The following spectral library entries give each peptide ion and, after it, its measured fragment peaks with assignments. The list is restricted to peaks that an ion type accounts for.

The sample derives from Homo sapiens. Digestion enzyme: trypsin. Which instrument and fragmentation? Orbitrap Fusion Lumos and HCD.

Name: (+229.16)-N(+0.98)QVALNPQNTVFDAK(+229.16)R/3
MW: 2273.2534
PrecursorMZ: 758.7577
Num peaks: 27
120.080 35 imm(F)
175.118 32 y1+
226.118 9 internal PQ
230.170 52 cleaved tag
299.171 10 internal QVA
302.210 23 y3++
345.197 100 b1+
473.254 16 b2+
572.324 23 b3+
603.414 26 y3+
615.363 10 a4+
643.361 36 b4+
702.894 30 y10++
753.082 19 prec-NH3+++
753.418 31 prec-NH3+++ iso1
756.448 23 b5+
852.472 10 b6-H2O+
870.486 47 b6+
957.026 11 y15-NH3++
957.525 19 y15-NH3++ iso1
964.573 11 y6+
965.542 20 y15++
966.038 35 y15++ iso1
1065.623 9 y7+
1179.672 11 y8+
1404.772 16 y10+
1405.776 18 y10+ iso1
How sure: very high, 99%

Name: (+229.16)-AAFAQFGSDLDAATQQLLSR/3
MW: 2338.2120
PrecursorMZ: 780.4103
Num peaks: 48
120.080 44 imm(F)
175.118 12 y1+
201.123 8 internal LS
205.096 4 internal FG
229.118 4 internal DL
230.115 4 internal TQ
230.170 9 cleaved tag
242.076 3 internal GSD-H2O
257.124 3 internal QQ
260.088 3 internal GSD
262.151 22 y2+
292.129 3 internal FGS
301.207 8 b1+
344.144 4 internal DLD
358.172 4 internal TQQ
372.245 18 b2+
375.235 14 y3+
407.156 10 internal FGSD
431.176 3 internal SDLD
488.319 10 y4+
491.318 4 a3+
519.312 43 b3+
590.349 43 b4+
616.377 14 y5+
690.412 12 a5+
718.408 100 b5+
727.407 3 y6-NH3+
744.435 15 y6+
827.471 3 y7-H2O+
837.478 5 a6+
845.482 32 y7+
848.452 3 b6-NH3+
865.475 21 b6+
898.512 4 y8-H2O+
916.519 31 y8+
922.495 13 b7+
969.538 4 y9-H2O+
970.540 4 y9-H2O+ iso1
987.557 27 y9+
1009.528 4 b8+
1084.570 5 y10-H2O+
1102.581 33 y10+
1106.541 3 b9-H2O+
1124.554 22 b9+
1215.663 8 y11+
1330.687 4 y12+
1352.672 5 b11+
1474.734 4 y14+
How sure: very high, 99%

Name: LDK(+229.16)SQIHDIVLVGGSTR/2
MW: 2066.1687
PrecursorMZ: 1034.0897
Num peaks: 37
175.119 8 y1+
230.170 16 cleaved tag
420.224 3 y4+
477.242 14 y5+
576.312 8 y6+
583.823 22 b8++
586.374 6 b3+
640.365 17 b9++
673.410 4 b4+
686.441 3 internal K(+229.16)SQI
689.392 10 y7+
689.900 21 b10++
746.436 8 b11++
773.469 5 a5+
788.461 8 y8+
795.967 2 b12++
801.466 21 b5+
886.556 7 a6+
901.545 44 y9+
911.038 4 y15-H2O++
914.549 16 b6+
920.036 100 y15++
938.521 4 b16-NH3++
977.550 9 y16++
1016.571 16 y10+
1023.607 4 a7+
1025.084 22 prec-H2O++
1051.612 7 b7+
1153.629 27 y11+
1166.635 27 b8+
1266.719 9 y12+
1279.717 8 b9+
1378.788 8 b10+
1394.759 5 y13+
1481.798 7 y14+
1491.848 3 b11+
1590.950 4 b12+
How sure: very high, 99%